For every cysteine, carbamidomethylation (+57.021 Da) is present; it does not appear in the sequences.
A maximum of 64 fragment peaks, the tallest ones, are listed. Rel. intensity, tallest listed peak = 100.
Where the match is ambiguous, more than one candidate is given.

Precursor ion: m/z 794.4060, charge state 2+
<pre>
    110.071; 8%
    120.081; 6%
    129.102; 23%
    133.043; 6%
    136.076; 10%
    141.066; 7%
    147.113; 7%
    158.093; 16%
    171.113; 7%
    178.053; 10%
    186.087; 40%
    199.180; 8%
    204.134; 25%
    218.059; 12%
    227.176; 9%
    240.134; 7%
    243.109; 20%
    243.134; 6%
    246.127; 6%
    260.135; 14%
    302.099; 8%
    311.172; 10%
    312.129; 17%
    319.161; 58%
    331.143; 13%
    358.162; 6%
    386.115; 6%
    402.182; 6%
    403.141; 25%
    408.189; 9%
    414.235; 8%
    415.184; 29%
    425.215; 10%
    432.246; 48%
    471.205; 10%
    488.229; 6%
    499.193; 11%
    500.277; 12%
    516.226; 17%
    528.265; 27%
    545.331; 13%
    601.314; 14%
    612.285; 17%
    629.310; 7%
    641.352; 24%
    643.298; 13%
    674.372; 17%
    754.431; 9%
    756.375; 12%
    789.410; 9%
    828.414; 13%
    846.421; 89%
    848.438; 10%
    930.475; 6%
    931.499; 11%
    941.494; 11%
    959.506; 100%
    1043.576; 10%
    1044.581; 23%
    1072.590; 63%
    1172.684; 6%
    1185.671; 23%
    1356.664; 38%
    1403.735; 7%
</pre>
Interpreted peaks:
mz,ion
129.102,y1-H2O
133.043,imm. C(cam)
147.113,y1
158.093,a2
171.113,int(IG)
186.087,b2
199.180,int(LI-CO)
204.134,y2
218.059,int(GC)
227.176,int(LI)
243.109,b3
243.134,int(EI)
302.099,int(GDE)
319.161,y3
331.143,int(GCL)
358.162,int(DEI)
386.115,b4-NH3
402.182,int(AGCL)
403.141,b4
414.235,y4-H2O
415.184,int(IGDE)
432.246,y4
488.229,a5
499.193,b5-NH3
516.226,b5
545.331,y5
601.314,a6
612.285,b6-NH3
629.310,b6
674.372,y6
828.414,y8-H2O
846.421,y8
941.494,y9-H2O
959.506,y9
1072.590,y10
1185.671,y11
Assignment: NAGCLIIGDEILN[Deamidated]GK
Chance of being right: 99%
PTMs: deamidation on N13
Formula: C67H114N18O24S
Calculated mass: 1586.7974 Da
Protein's organism: Candida albicans
Precursor neutral mass: 1586.797 Da
Order not shown by the fragments: N1-A2, G8-D9

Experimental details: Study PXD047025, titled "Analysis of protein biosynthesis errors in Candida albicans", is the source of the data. Sample from Candida albicans. Sample conditions: strain: T0; genotype: wild type; material: cells; medium: YPD; time: exponential phase (OD 1.0-1.5). Enzyme: trypsin. Run on Q Exactive.